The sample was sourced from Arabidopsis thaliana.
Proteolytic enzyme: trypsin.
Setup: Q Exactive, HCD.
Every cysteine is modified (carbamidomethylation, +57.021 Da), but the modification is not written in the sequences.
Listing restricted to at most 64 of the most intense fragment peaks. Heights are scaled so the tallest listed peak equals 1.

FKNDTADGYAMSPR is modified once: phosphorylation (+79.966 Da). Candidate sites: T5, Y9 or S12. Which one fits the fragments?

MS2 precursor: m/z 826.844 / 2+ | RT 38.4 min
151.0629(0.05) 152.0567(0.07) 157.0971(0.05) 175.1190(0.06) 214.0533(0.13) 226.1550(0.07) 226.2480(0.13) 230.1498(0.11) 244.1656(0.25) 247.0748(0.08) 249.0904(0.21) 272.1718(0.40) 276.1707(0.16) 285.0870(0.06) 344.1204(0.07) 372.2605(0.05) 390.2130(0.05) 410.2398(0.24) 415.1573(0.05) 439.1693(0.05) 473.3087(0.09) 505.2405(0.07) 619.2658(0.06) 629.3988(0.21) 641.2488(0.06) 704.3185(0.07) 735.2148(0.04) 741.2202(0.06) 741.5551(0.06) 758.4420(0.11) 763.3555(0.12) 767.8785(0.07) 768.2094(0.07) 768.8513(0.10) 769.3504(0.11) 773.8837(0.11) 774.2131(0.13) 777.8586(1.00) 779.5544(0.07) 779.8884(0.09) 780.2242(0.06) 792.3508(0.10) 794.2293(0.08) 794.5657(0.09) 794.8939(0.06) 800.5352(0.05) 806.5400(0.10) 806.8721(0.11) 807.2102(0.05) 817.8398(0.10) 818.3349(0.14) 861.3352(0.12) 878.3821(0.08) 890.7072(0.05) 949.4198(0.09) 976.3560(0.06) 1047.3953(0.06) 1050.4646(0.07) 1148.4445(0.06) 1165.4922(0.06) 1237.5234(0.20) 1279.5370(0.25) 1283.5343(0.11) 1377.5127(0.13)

The modification is assigned to S12: FKNDTADGYAMS[Phospho]PR. S12, not Y9, is consistent with y3 at 439.1693 and y5 at 641.2488. Ion(s) y5 at 641.2488, b7 at 792.3508 and y7 at 861.3352: match for S12, no match for T5.

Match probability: 99%
Ion assignments:
mz,ion
175.1190,y1
272.1718,y2
439.1693,y3
641.2488,y5
861.3352,y7
976.3560,y8
1047.3953,y9
1148.4445,y10
1377.5127,y12
276.1707,b2
390.2130,b3
505.2405,b4
792.3508,b7
763.3555,y7-H3PO4
878.3821,y8-H3PO4
949.4198,y9-H3PO4
1050.4646,y10-H3PO4
1165.4922,y11-H3PO4
1279.5370,y12-H3PO4
704.3185,y13-H3PO4(2+)
1283.5343,b12-H3PO4
777.8586,precursor-H3PO4(2+)
817.8398,precursor-H2O(2+)
818.3349,precursor-NH3(2+)